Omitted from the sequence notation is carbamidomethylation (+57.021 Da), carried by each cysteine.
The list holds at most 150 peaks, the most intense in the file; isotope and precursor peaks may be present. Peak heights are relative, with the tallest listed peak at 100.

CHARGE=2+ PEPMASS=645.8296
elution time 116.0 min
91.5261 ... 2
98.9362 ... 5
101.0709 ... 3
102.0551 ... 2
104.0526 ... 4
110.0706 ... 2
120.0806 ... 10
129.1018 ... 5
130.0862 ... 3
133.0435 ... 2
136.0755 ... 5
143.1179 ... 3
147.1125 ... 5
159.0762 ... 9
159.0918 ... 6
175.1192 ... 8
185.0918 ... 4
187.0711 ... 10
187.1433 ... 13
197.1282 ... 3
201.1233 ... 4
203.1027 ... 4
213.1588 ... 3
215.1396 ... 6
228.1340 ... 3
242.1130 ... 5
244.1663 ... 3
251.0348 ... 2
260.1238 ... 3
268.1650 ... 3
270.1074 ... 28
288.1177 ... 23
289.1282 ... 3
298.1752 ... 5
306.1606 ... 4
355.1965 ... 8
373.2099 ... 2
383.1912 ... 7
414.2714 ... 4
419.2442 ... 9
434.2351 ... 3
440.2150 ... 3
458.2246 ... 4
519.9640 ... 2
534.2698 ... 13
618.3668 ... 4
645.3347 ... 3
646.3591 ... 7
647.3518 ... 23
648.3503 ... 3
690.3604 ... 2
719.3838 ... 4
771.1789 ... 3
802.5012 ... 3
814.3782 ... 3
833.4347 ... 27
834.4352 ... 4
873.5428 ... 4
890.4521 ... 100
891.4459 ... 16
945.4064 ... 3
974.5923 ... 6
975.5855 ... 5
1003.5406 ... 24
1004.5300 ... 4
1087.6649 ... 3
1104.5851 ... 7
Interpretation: DATLGWIDIMR (prob. 99%)
Modified residues: none | Formula: C57H91N15O17S | Monoisotopic mass: 1289.6438 Da | Precursor error: +0.6 ppm | Cleavages seen: 8 of 10 | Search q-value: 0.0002 | Measured neutral mass: 1289.645 Da
Assigned peaks:
890.4521  y7
270.1074  b3-H2O
833.4347  y6
1003.5406  y8
288.1177  b3
534.2698  y4
187.1433  int(TL-CO)
187.0711  b2
159.0762  a2
419.2442  y3
175.1192  y1
383.1912  b4-H2O
1104.5851  y9
215.1396  int(TL)
159.0918  imm. W
834.4352  y6 iso1
104.0526  imm. M
306.1606  y2
458.2246  b5
440.2150  b5-H2O
197.1282  int(TL-H2O)
260.1238  a3

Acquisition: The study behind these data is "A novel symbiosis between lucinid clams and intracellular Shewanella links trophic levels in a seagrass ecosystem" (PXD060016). The sample: organism: Loripes orbiculatus with symbionts (Candidatus Thiodiazotropha taylori, Shewanella sp.); material: gill tissue; setting: intertidal seagrass sediment. Cleavage enzyme: trypsin. Instrument used: Q Exactive HF. Fragmentation used: HCD.